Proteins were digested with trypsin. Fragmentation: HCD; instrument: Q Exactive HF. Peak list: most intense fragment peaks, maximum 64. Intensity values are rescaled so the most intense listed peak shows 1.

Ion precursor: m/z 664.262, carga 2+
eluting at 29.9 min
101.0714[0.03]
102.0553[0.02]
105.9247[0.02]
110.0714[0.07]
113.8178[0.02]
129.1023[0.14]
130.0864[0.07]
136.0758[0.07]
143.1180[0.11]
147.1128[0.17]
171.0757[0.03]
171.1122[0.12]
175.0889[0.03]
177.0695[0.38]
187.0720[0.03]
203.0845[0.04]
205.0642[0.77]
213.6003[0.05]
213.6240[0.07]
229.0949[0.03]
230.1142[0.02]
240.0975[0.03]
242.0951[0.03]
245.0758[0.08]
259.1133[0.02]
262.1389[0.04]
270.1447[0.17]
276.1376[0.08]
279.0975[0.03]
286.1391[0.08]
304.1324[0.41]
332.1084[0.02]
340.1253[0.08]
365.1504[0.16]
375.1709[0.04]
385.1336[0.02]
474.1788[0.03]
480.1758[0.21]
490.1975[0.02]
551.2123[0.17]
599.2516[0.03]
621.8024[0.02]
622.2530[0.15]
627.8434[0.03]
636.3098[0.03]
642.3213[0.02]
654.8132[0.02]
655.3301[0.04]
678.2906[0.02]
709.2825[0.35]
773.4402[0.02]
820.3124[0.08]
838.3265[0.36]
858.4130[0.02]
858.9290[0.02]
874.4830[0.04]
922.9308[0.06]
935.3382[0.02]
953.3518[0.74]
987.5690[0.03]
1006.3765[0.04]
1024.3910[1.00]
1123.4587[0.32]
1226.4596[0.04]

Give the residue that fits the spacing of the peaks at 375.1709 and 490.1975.
The observed gap, 115.0266, agrees with the residue mass of aspartate (D), 115.0269.

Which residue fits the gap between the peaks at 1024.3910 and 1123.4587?
The gap amounts to 99.0677; the matching residue is valine (V) at residue mass 99.0684.

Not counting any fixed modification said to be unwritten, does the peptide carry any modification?
Yes; deamidation on N10.

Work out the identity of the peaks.
* 147.11 = y1 +K
* 262.14 = y2 +D
* 365.15 = y3 +C
* 480.18 = y4 +N[+0.9840]
* 551.21 = y5 +A
* 622.25 = y6 +A
* 709.28 = y7 +S
* 838.33 = y8 +E
* 953.35 = y9 +D
* 1024.39 = y10 +A
* 1123.46 = y11 +V
* 1226.46 = y12 +C
* 205.06 = b2 +TC
* 304.13 = b3 +V
* 375.17 = b4 +A
* 490.20 = b5 +D
* 129.10 = y1-H2O
* 130.09 = y1-NH3
* 820.31 = y8-H2O
* 935.34 = y9-H2O
* 1006.38 = y10-H2O
* 177.07 = a2
* 276.14 = a3
* 143.12 = int(VA-CO)
* 171.11 = int(VA)
* 175.09 = int(CV-CO)
* 187.07 = int(AD)
* 203.08 = int(CV)
* 230.11 = int(SAA)
* 245.08 = int(DE)
* 286.14 = int(VAD)
* 332.11 = int(DES)
* 102.06 = immonium E

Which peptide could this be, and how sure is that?
TCVADESAAN[+0.9840]CDK (secure, 99%)

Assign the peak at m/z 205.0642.
Ion b2 is the peak at m/z 205.0642: the first 2 residues (TC), charge 1+.

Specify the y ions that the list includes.
y1, y2, y3, y4, y5, y6, y7, y8, y9, y10, y11 and y12.

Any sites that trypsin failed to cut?
Count: 0.

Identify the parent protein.
Albumin (Alb, P07724), residues 76 to 88.